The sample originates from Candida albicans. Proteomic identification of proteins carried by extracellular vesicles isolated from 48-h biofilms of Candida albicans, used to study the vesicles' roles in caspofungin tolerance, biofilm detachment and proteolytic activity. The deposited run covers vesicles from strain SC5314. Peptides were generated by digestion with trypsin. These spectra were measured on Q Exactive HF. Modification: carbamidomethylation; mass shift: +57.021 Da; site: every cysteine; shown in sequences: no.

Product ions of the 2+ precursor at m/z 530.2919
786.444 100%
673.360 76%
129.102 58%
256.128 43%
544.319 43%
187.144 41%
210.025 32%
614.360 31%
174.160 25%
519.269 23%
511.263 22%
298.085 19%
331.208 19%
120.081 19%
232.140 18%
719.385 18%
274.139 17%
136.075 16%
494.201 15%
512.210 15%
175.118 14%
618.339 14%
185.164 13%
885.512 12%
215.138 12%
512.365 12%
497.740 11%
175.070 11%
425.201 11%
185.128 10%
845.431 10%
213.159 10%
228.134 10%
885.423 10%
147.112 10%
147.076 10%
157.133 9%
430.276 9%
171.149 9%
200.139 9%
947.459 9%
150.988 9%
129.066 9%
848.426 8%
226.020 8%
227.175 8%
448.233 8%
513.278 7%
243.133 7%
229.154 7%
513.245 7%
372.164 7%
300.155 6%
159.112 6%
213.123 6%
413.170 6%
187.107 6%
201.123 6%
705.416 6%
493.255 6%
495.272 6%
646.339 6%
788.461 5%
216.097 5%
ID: SSVLENVVGR
Confidence in the match: secure
Monoisotopic mass: 1058.5720 Da
Precursor error: -2.6 ppm
Matched intensity: 36%
Precursor neutral mass: 1058.569 Da
Annotated peaks: y1 175.118; y2 232.140; y3 331.208; y4 430.276; y5 544.319; y6 673.360; y7 786.444; y8 885.512; b2 175.070; b3 274.139; b3-H2O 256.128; a2 147.076